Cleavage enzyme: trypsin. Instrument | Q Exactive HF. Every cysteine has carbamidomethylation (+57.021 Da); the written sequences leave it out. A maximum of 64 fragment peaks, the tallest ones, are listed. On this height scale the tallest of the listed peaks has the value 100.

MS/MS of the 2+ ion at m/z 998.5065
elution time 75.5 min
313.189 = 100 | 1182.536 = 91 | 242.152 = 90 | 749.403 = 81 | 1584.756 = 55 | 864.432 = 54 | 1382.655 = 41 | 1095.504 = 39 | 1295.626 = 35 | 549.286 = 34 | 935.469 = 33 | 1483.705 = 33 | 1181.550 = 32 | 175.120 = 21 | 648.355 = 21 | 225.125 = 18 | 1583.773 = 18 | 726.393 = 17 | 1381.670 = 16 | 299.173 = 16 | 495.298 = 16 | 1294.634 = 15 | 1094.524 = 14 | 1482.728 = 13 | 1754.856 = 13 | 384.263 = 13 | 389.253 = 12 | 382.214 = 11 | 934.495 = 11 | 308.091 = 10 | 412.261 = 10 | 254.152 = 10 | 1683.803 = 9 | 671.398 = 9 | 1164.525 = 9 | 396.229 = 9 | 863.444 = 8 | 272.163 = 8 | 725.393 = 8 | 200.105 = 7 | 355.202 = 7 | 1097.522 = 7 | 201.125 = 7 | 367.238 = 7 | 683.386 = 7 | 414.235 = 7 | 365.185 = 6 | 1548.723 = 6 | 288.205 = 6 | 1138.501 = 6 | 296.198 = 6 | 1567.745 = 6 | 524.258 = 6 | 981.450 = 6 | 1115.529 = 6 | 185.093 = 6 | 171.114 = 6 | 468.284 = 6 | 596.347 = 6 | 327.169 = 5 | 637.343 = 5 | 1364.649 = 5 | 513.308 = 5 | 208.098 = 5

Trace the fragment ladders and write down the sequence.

Charge 2+ and m/z 998.5065 put the neutral mass of the precursor at 1994.998 Da.

Start at 19.018 (water plus a proton) and follow the y series from the C-terminus:
y1 175.120: +156.102 = R
y2 288.205: +113.085 = L/I
y3 389.253: +101.048 = T
y4 549.286: +160.033 = C(+57.02)
y5 648.355: +99.069 = V
y6 749.403: +101.048 = T
y7 864.432: +115.029 = a mass that would fit D
y8 935.469: +71.037 = A
y9 1095.504: +160.035 = C(+57.02)
y10 1182.536: +87.032 = S
y11 1295.626: +113.090 = L/I
y12 1382.655: +87.029 = S
y13 1483.705: +101.050 = T
y14 1584.756: +101.051 = T
y16 1754.856: +170.100 = a gap that may be A + V, or G + L/I (this step gives no order)
Remainder from the last y ion to MH+: 241.15 = a gap that may be L/I + Q (this step gives no order)

For the b series, read from the N-terminus and start from a proton (1.007):
b2 242.152: +241.145 = a gap that may be L/I + Q (this step gives no order)
b3 313.189: +71.037 = A
b4 412.261: +99.072 = V
b5 513.308: +101.047 = T

Combined: <gap 241.145>AVTTSLSCA<gap 115.029>TVCTLR. These steps give only the mass of each gap. L = Leu or Ile.

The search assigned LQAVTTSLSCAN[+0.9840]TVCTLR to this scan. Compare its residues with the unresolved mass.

Gap 241.145 -> LQ (241.143)
Gap 115.029 -> N[+0.9840] (115.027)
Calculated mass 1994.977 Da; observed 1994.998 Da.

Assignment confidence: 99%
Peak identities: 171.114 = AV internal, 175.120 = y1, 200.105 = QA internal, 201.125 = VT internal, 225.125 = b2-NH3, 242.152 = b2, 254.152 = AVT-H2O internal, 272.163 = AVT internal, 288.205 = y2, 299.173 = QAV internal, 313.189 = b3, 384.263 = a4, 389.253 = y3, 412.261 = b4, 495.298 = b5-H2O, 513.308 = b5, 549.286 = y4, 596.347 = b6-H2O, 648.355 = y5, 749.403 = y6, 864.432 = y7, 935.469 = y8, 1095.504 = y9, 1164.525 = y10-H2O, 1182.536 = y10, 1295.626 = y11, 1364.649 = y12-H2O, 1382.655 = y12, 1483.705 = y13, 1584.756 = y14, 1683.803 = y15, 1754.856 = y16